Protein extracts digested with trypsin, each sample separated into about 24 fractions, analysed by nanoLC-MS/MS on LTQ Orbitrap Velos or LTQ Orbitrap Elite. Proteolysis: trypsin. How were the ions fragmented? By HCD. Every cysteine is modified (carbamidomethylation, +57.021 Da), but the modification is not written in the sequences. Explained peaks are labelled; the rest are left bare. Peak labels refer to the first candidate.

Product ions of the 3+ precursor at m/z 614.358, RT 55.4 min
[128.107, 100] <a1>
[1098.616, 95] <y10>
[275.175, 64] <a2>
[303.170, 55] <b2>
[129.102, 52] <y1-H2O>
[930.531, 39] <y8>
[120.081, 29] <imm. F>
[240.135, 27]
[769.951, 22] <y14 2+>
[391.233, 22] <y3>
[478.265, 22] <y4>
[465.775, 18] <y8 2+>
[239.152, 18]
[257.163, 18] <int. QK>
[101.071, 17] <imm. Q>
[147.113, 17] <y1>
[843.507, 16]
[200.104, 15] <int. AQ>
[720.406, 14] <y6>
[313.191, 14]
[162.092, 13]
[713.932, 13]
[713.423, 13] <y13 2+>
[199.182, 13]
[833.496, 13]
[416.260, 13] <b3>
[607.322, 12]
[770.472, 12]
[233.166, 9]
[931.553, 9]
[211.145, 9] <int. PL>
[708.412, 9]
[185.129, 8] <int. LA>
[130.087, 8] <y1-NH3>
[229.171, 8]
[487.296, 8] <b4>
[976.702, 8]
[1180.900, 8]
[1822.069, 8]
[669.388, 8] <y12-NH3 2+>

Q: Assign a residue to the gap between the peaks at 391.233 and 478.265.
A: Here the gap is 87.032, a match for serine (S) with its residue mass of 87.032.

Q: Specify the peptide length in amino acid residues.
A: Peptide length = 16 residues.

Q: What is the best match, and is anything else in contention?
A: [Acetyl]-IFLAQKPAPLLESPFK
Match probability: 0.99

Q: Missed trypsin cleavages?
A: No.

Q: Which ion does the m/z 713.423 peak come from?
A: m/z 713.423 = y13 2+; the last 13 residues (AQKPAPLLESPFK), charge 2+.